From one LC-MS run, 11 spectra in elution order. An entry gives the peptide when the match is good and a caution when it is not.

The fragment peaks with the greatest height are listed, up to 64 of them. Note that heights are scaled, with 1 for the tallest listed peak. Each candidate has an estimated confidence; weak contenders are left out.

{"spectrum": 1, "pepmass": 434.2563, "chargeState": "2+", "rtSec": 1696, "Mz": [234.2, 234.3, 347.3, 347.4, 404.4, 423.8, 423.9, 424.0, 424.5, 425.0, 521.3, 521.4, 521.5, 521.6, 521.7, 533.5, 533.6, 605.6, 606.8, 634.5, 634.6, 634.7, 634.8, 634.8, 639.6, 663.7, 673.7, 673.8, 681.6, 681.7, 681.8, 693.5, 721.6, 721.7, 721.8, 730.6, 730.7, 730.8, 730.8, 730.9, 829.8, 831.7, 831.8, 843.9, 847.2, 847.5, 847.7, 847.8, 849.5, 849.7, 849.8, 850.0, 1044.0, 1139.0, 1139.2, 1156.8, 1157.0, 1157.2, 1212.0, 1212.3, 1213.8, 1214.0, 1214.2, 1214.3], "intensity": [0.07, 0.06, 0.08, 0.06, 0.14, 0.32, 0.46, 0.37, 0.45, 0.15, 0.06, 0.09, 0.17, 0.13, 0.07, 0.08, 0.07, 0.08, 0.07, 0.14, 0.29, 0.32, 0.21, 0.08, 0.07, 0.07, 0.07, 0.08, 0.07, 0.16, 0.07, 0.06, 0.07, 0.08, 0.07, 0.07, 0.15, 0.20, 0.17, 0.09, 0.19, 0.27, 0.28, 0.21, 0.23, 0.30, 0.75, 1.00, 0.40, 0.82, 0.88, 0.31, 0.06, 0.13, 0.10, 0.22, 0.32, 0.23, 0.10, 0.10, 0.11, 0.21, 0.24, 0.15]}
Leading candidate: HGNIVISK
Confidence: moderate, 65%
Other possibilities: other [very low, 35%]
Labelled peaks:
y2: 234.2
y3: 347.3
b4-H2O: 404.4
b5: 521.5
b6: 634.7
y6: 673.8
b7: 721.7
y7: 730.8

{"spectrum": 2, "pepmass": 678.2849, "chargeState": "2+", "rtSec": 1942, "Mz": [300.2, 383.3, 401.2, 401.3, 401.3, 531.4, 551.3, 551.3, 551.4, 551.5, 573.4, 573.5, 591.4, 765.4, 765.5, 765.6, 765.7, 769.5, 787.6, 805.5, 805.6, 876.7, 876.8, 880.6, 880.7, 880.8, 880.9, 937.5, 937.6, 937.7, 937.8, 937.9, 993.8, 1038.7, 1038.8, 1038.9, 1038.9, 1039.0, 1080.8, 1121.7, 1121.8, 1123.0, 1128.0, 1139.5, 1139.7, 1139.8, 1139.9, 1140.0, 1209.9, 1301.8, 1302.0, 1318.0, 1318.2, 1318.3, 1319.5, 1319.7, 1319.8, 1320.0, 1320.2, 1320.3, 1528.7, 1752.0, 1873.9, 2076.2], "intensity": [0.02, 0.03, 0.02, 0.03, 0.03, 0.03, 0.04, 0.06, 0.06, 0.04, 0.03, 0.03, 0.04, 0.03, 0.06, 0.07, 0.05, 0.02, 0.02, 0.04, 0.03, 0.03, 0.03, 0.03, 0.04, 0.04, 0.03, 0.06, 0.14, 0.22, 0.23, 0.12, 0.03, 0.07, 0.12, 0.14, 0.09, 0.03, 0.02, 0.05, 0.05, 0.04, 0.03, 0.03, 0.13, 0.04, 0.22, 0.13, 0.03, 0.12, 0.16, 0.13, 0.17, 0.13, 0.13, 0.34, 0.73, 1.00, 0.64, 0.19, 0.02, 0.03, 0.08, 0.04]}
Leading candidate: N[Deamidated]TTTGDTLC[Carbamidomethyl]DEK
Confidence: high, 90%
Matched intensity: 15%
Labelled peaks:
b4-H2O: 401.3
y4: 551.4
b6-H2O: 573.4
b6: 591.4
y6: 765.6
b8-H2O: 787.6
b8: 805.5
y7: 880.8
y8: 937.8
y9: 1038.9
b10: 1080.8
y10-H2O: 1121.8
y10: 1139.9
b11: 1209.9

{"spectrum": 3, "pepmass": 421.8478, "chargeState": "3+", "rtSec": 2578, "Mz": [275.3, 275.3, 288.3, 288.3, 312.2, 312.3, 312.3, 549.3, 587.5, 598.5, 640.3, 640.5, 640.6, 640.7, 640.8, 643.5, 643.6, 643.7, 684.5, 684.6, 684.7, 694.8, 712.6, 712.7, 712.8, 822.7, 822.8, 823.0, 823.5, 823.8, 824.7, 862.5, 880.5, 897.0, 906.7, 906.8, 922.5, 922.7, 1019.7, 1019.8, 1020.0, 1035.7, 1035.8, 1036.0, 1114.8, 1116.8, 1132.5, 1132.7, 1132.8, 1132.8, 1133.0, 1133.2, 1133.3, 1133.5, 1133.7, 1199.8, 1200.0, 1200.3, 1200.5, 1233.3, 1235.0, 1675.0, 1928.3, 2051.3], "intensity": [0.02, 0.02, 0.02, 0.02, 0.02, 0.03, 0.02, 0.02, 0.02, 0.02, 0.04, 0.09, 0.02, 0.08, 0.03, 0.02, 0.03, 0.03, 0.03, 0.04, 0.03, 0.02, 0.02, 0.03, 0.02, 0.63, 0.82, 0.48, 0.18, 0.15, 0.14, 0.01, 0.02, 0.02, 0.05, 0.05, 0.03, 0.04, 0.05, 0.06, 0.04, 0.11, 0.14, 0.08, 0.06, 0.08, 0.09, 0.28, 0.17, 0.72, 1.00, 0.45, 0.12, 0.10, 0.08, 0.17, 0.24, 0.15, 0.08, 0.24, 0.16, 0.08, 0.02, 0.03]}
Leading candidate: MPLSM[Oxidation]TC[Carbamidomethyl]DHR
Confidence: very low, 35%
Other possibilities: M[Oxidation]PLSMTC[Carbamidomethyl]DHR [very low, 5%]; other [low, 60%]
Labelled peaks (first sequence):
y2: 312.3
y4: 587.5
y7: 922.7
y8: 1035.8
y9: 1132.8

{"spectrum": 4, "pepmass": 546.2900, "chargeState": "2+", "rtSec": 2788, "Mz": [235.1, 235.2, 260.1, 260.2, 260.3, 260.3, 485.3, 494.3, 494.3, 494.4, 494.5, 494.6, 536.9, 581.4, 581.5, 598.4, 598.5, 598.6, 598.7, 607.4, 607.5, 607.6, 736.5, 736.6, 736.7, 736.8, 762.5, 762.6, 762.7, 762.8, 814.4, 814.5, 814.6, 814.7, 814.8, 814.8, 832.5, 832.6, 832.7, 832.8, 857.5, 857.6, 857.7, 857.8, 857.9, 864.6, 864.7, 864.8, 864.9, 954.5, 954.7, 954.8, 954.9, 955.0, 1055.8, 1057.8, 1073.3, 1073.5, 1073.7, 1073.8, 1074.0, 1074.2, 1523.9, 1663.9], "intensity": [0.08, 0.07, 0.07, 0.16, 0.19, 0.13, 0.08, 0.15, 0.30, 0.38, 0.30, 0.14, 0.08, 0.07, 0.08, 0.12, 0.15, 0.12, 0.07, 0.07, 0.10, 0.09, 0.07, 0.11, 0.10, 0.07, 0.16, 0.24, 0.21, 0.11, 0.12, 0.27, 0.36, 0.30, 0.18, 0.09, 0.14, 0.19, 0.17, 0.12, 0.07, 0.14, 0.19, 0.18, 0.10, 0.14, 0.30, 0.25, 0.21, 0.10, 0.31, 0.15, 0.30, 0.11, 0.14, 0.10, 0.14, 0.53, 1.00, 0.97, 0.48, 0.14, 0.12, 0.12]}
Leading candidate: INQEIPSYK
Confidence: moderate, 70%
Other possibilities: other [very low, 30%]
Labelled peaks:
b4: 485.3
y4: 494.4
b5-NH3: 581.5
b5: 598.5
y5: 607.5
y6: 736.6
y7: 864.7

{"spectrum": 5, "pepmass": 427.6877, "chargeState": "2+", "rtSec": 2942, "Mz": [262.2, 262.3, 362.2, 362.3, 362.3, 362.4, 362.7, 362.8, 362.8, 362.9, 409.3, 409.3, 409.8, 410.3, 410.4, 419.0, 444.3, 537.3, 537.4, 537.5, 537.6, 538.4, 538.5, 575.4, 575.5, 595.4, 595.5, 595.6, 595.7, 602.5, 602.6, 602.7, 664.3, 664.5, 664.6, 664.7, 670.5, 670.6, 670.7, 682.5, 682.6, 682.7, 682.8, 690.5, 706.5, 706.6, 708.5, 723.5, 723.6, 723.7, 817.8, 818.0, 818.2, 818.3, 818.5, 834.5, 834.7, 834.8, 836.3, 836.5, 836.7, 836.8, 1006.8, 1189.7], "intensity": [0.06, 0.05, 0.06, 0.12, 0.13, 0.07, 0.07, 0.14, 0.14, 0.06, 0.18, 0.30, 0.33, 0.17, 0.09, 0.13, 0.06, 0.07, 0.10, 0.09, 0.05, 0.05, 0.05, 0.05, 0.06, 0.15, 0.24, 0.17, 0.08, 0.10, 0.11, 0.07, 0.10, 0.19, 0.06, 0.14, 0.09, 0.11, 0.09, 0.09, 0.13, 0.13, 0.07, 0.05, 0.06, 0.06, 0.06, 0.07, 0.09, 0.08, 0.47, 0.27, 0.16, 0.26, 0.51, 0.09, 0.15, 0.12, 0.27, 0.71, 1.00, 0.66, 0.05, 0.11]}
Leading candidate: DGSWFDK
Confidence: high, 85%
Other possibilities: other [very low, 15%]
Matched intensity: 12%
Labelled peaks:
y2: 262.2
y3: 409.3
prec-H2O++: 419.0
b5-H2O: 575.5
y4: 595.5
y5-H2O: 664.5
y5: 682.6
b6-H2O: 690.5
b6: 708.5

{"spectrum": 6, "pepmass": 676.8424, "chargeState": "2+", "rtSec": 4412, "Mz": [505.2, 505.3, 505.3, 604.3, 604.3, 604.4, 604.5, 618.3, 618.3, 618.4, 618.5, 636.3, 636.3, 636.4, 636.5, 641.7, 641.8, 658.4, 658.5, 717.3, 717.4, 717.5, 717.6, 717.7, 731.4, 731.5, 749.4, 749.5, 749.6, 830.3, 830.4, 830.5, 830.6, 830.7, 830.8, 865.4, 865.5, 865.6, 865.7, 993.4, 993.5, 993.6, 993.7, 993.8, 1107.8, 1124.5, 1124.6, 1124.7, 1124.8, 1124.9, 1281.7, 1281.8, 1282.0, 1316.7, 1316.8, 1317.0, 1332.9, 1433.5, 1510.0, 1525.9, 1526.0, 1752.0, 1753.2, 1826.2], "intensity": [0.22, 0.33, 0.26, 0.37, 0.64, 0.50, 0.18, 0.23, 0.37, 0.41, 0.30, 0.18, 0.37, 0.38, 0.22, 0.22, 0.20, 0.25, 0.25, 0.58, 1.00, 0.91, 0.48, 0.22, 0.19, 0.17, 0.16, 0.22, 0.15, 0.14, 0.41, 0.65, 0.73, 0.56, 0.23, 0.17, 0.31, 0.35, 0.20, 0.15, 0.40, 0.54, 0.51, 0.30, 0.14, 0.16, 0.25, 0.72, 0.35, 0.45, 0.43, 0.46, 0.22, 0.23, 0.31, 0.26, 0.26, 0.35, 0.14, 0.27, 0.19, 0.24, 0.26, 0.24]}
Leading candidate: EVMYILDQDVK
Confidence: high, 90%
Matched intensity: 25%
Labelled peaks:
b4-H2O: 505.3
y5: 604.3
b5-H2O: 618.4
b5: 636.4
y6: 717.4
b6-H2O: 731.4
b6: 749.5
y7: 830.6
y8: 993.6
b9 or y9-NH3: 1107.8
y9: 1124.7

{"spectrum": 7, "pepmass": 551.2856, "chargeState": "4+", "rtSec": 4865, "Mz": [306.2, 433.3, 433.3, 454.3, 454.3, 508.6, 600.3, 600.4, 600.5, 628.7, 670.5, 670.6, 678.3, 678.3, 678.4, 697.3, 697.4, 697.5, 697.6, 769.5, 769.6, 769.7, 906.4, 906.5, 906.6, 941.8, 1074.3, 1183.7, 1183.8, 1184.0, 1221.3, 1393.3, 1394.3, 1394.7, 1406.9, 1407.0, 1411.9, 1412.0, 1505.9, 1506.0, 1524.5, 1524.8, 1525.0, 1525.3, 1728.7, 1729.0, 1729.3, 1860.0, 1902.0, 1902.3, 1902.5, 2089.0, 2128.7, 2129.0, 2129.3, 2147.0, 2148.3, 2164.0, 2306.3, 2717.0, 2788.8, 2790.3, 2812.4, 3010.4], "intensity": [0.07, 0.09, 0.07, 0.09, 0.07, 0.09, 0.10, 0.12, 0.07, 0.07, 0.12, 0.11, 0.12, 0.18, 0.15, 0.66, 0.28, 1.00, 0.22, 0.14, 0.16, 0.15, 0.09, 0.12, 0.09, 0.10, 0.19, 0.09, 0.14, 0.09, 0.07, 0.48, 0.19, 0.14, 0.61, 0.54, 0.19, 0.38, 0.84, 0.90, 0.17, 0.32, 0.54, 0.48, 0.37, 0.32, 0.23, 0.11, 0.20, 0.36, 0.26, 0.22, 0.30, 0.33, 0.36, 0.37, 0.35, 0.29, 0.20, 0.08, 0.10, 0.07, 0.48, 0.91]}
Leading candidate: [Carbamidomethyl]-DKFDDIDIHIHVPEGAVPK
Confidence: very low, 25%
Other possibilities: other [moderate, 75%]
Labelled peaks:
y9-H2O+++: 306.2
y12+++: 433.3
y6: 600.4
b5: 678.3
y7: 697.5
b7: 906.5
y11: 1183.8
b11: 1406.9
y13: 1412.0
b12: 1506.0
y14: 1525.0
b16: 1860.0
y17: 1902.3

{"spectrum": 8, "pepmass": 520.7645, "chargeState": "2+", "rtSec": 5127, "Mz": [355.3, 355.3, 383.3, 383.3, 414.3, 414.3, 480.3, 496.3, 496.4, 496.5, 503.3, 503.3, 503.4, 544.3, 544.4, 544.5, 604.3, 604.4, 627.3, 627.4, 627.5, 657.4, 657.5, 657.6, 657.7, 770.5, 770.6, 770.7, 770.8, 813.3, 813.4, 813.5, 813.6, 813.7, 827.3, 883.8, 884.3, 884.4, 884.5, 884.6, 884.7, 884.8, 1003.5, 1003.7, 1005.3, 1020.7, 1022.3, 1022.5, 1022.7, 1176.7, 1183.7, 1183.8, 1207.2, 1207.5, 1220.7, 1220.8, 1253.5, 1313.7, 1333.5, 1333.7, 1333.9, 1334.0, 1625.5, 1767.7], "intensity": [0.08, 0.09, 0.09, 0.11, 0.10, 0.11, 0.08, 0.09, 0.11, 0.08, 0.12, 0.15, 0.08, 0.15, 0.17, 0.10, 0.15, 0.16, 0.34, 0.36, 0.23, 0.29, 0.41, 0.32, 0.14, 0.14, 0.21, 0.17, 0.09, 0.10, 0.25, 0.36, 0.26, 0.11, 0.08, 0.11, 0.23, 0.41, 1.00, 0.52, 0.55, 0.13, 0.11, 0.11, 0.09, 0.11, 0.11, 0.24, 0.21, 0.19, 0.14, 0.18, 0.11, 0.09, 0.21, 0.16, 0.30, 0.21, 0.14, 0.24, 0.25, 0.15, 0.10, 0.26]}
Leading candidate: GVAWFEFGK
Confidence: moderate, 65%
Other possibilities: other [very low, 35%]
Labelled peaks:
b4: 414.3
y4: 480.3
y5: 627.4
y6: 813.5
y7: 884.5

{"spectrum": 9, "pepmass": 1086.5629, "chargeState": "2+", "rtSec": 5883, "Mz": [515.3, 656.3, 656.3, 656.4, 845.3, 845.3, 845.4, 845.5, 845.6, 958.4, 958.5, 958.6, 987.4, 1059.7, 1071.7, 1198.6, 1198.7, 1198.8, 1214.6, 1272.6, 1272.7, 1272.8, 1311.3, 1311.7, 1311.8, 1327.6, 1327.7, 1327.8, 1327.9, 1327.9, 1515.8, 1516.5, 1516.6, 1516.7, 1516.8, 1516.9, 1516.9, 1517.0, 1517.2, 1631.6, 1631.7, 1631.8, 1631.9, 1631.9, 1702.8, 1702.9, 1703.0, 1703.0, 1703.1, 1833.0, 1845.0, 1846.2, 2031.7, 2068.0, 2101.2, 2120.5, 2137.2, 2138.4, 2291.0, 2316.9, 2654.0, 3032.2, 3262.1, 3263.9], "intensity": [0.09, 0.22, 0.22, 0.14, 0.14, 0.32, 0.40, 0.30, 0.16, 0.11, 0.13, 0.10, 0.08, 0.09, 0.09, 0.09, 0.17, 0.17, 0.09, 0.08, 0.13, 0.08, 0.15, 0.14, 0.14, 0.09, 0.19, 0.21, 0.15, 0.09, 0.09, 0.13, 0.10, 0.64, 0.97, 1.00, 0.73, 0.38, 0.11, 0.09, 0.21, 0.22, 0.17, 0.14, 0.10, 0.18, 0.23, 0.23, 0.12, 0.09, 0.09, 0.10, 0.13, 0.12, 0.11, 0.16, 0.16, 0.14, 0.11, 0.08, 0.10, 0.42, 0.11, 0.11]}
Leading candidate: VGAIEADPFSNLISNESPIAK
Confidence: high, 90%
Matched intensity: 23%
Labelled peaks:
y5: 515.3
b7: 656.3
y8: 845.4
y9: 958.5
b10: 987.4
y10: 1071.7
b12: 1214.6
y12: 1272.7
b13: 1327.8
y14: 1516.9
y15: 1631.8
y16: 1703.0

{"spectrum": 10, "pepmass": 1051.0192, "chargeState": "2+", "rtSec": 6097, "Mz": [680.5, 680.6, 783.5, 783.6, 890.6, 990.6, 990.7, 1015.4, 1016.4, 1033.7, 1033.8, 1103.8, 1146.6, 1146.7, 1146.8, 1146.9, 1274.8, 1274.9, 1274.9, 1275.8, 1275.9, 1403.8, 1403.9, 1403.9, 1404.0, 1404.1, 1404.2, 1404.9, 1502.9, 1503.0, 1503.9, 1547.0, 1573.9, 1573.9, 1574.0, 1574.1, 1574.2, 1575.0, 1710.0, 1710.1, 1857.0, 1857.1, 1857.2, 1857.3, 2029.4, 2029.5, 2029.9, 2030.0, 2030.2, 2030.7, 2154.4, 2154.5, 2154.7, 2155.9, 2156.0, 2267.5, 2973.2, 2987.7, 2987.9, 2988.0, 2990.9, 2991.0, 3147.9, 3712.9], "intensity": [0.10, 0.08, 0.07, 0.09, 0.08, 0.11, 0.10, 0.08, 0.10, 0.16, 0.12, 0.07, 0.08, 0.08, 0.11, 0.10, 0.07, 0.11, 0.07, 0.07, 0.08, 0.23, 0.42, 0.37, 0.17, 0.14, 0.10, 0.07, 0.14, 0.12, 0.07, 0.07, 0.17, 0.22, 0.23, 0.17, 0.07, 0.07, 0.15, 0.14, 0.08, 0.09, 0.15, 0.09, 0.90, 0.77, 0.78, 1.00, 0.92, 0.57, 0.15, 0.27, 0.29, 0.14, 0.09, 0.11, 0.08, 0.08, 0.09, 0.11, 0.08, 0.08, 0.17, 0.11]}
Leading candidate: QGN[Deamidated]IIAVEQSEFTQYFPK at M+1
Confidence: low, 45%
Other possibilities: other [low, 55%]
Labelled peaks:
b7-NH3: 680.5
y6: 783.6
y9: 1146.8
y10: 1274.9
y11: 1403.9
y12: 1502.9
b14: 1547.0
y13: 1574.0
b15: 1710.0
b16: 1857.2

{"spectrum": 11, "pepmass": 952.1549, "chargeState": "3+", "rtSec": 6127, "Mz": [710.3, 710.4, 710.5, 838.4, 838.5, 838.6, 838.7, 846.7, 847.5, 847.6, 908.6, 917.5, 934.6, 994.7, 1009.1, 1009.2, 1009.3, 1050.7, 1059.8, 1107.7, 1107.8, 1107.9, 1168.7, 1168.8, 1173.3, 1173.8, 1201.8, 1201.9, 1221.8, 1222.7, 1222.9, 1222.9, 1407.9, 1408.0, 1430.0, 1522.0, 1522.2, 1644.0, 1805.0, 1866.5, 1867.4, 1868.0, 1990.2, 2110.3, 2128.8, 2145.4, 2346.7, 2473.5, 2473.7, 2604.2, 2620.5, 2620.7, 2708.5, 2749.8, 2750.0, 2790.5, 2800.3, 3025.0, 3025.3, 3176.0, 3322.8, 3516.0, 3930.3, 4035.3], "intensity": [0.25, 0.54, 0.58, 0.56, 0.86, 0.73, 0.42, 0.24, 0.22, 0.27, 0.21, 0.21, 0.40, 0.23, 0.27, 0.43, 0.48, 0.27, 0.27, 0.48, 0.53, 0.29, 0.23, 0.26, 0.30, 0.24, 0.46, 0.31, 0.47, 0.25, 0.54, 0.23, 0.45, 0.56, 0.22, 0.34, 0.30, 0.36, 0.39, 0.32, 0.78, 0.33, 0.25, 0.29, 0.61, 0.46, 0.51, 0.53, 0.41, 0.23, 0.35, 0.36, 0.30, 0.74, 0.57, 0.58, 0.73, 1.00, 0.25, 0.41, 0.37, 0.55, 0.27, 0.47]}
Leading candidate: SAPHEVLLVIDATTGQN[Deamidated]GVIQAEEFSK
Confidence: moderate, 75%
Other possibilities: SAPHEVLLVIDATTGQ[Deamidated]NGVIQAEEFSK [very low, 10%]; other [very low, 15%]
Labelled peaks (first sequence):
y6: 710.5
y7: 838.5
b8: 847.6
y26-H2O+++: 917.5
y8-NH3: 934.6
b20++: 1009.3
y9: 1050.7
b10: 1059.8
y10: 1107.8
b23++: 1173.3
y11: 1222.9
y13: 1408.0
b14-H2O: 1430.0
b18: 1805.0
y19-H2O: 1990.2
b21: 2145.4
b26: 2708.5

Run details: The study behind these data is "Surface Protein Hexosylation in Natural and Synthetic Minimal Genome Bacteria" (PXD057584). Species in the dataset: Mycoplasmoides genitalium G37 and Mycoplasma mycoides subsp. capri str. GM12. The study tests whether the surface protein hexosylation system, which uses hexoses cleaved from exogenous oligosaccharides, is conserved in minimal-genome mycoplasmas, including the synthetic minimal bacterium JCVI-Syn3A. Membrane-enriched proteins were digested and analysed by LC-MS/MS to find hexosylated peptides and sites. The sample: strain: JCVI-Syn3A; material: membrane-enriched cell fraction; genotype: synthetic minimal genome; medium: SP4 medium with 3 mg/mL maltose; time: stationary phase; extract: trypsin/Lys-C digest, C18 cleanup. Proteolysis was carried out with trypsin. What were the spectra measured on? LTQ Orbitrap Velos Pro. Fragment m/z values are accurate only to about 0.5.